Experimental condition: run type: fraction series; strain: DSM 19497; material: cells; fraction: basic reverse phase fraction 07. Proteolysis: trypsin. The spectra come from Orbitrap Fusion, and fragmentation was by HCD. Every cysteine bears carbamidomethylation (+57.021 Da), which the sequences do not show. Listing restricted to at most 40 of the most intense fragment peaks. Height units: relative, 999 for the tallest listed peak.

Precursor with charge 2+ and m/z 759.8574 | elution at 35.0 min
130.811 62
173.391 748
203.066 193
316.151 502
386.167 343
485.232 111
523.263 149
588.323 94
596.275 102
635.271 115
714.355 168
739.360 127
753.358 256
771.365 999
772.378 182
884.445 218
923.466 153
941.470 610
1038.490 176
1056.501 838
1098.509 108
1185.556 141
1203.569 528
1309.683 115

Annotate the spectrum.
y7+ at 771.365, y10+ at 1056.501, y9+ at 941.470, y11+ at 1203.569, b3+ at 316.151, y3+ at 386.167, y7-H2O+ at 753.358, y8+ at 884.445, b2+ at 203.066, y10-H2O+ at 1038.490, y9-H2O+ at 923.466, y11-H2O+ at 1185.556, b6+ at 635.271, y4+ at 485.232, y5-NH3+ at 596.275

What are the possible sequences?
SDLFDGLGTQVHTE (99%)

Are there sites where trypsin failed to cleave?
Zero.

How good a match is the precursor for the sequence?
m/z calculated: 759.8572. Resulting error: +0.3 ppm.

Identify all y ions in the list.
y3, y4, y7, y8, y9, y10 and y11.

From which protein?
2-isopropylmalate synthase (leuA1, A0A0D8FWY0), residues 250 to 263.